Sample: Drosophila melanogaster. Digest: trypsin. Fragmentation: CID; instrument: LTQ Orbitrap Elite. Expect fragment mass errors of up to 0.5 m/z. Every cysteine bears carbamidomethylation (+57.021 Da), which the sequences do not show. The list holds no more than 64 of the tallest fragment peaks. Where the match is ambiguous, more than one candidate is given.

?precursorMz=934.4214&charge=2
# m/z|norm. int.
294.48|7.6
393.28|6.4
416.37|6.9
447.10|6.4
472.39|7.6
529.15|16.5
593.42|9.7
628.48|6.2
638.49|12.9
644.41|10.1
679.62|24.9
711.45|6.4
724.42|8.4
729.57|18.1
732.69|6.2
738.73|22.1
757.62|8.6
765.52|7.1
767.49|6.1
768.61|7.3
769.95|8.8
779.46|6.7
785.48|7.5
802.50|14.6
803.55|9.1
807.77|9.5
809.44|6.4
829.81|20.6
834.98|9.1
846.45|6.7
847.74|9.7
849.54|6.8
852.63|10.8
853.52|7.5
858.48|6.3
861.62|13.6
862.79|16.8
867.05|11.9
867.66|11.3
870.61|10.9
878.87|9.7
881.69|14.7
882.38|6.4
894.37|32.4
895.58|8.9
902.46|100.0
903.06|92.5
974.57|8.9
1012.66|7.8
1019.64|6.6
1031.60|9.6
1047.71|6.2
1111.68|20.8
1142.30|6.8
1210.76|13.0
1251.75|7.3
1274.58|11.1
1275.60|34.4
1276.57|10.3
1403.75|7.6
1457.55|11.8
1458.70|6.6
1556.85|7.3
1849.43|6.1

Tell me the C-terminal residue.
Lysine (K).

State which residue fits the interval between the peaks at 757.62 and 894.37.
The match is histidine (H): gap 136.75, residue mass 137.06.

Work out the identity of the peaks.
393.28 y3 +VM[+15.9949]K | 593.42 y5 +LS | 974.57 y8 +HED | 1111.68 y9 +H | 1274.58 y10 +Y | 711.45 y11++ +F | 447.10 b4 | 757.62 b6 +FY | 894.37 b7 +H | 1031.60 b8 +H | 1275.60 b10 +ED | 738.73 b12++ +LS | 861.62 b14++ +VM[+15.9949] | 1403.75 y11-H2O | 1457.55 b12-H2O | 1556.85 b13-H2O | 729.57 a6 or b12-H2O++ | 1276.57 b10 13C | 1458.70 b12-H2O 13C

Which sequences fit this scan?
SIMDFYHHEDLSVM[+15.9949]K (prob. 99%)

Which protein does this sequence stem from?
Period circadian protein (per, P07663), residues 423 to 437.

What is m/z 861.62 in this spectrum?
At m/z 861.62: b14++, corresponding to the first 14 residues (SIMDFYHHEDLSVM), charge 2+.